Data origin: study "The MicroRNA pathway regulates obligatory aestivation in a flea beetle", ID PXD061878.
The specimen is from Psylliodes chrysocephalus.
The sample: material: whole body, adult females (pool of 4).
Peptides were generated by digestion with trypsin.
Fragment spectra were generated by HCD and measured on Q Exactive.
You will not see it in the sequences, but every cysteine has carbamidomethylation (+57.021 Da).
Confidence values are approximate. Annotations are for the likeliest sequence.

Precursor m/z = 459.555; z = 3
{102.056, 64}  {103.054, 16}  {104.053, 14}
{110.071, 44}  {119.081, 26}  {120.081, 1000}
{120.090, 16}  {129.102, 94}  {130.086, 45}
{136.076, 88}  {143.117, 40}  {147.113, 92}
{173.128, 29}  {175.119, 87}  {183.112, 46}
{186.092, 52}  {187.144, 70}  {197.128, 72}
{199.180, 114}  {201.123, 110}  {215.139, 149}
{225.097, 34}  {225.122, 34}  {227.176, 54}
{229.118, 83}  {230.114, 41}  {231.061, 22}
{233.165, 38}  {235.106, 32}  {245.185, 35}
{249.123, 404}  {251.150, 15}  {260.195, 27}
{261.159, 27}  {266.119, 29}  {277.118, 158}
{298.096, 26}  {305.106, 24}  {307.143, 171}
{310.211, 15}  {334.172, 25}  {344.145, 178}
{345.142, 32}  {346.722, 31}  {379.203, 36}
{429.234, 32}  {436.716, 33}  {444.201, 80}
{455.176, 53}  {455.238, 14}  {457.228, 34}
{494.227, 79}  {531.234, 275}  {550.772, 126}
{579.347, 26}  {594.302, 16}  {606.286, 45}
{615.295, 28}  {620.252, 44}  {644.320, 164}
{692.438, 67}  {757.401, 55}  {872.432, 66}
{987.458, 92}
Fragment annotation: [(120.081, "immonium F"), (249.123, "a2"), (531.234, "y4"), (344.145, "internal-LDD"), (307.143, "y2"), (644.320, "y5"), (277.118, "b2"), (550.772, "y9(2+)"), (199.180, "internal-LL-CO"), (201.123, "internal-LS"), (129.102, "y1-H2O"), (987.458, "y8"), (147.113, "y1"), (229.118, "internal-LD"), (444.201, "y3"), (494.227, "y8(2+)"), (872.432, "y7"), (102.056, "immonium E"), (757.401, "y6"), (227.176, "internal-LL"), (183.112, "internal-LS-H2O"), (130.086, "y1-NH3"), (606.286, "y10-H2O(2+)"), (110.071, "immonium H"), (620.252, "b5"), (379.203, "y6(2+)"), (457.228, "internal-LDDL"), (225.097, "internal-SH"), (436.716, "y7(2+)"), (429.234, "internal-DLLS"), (173.128, "internal-LS-CO"), (266.119, "y4(2+)"), (615.295, "y10(2+)"), (298.096, "internal-HC"), (231.061, "internal-DD")]
Candidate: FELDDLLSHCK (confidence 0.99)
Matched intensity: 77% | Species: Psylliodes chrysocephalus | Measured neutral mass: 1375.643 Da | Residues whose order the peaks leave open: none